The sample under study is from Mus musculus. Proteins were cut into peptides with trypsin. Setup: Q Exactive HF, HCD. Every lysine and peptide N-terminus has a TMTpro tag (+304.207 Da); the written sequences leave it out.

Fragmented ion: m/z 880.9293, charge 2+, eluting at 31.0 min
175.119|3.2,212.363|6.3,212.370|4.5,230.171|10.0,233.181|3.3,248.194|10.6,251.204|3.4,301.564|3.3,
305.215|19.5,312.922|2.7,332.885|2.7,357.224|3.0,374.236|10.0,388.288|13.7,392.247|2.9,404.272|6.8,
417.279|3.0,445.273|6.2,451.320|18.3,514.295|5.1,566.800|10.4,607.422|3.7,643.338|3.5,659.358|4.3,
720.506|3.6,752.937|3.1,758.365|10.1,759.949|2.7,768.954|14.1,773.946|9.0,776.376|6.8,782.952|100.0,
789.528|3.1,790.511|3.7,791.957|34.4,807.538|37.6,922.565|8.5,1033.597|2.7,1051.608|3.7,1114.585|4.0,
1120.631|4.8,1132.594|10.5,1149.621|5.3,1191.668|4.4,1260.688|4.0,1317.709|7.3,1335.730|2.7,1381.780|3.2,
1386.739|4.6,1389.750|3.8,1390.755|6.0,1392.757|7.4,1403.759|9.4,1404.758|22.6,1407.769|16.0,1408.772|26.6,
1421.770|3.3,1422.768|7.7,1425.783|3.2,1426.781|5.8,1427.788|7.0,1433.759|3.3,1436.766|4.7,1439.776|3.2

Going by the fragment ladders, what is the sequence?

The precursor has m/z 880.9293 and charge 2+, which gives a neutral mass of 1759.844 Da.

In the y series, reading runs from the C-terminus and begins at water plus a proton (19.018):
y1 451.320: +432.302 = K(+304.21)
y2 607.422: +156.102 = R
y3 720.506: +113.084 = L/I
y4 807.538: +87.032 = S
y5 922.565: +115.027 = D
y6 1051.608: +129.043 = E
Last y ion to MH+: 709.24 = a gap, not read here

That gives [709.24 Da]EDSLRK; these steps do not settle the rest. I and L are not distinguished.

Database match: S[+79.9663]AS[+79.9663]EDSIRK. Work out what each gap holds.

- [+304.2071]-S[+79.9663]AS[+79.9663]: calculated 709.241, observed 709.24
Total: 1759.840 Da calculated, 1759.844 Da from the precursor.

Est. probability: 99%
Explained peaks: y1 = 451.320, y2 = 607.422, y3 = 720.506, y4 = 807.538, y4^2 = 404.272, y5 = 922.565, y6 = 1051.608, y4-18 = 789.528, y4-17 = 790.511, y6-18 = 1033.597, y7-98 = 1120.631, y8-98 = 1191.668, b2-98 = 445.273, tag ion = 305.215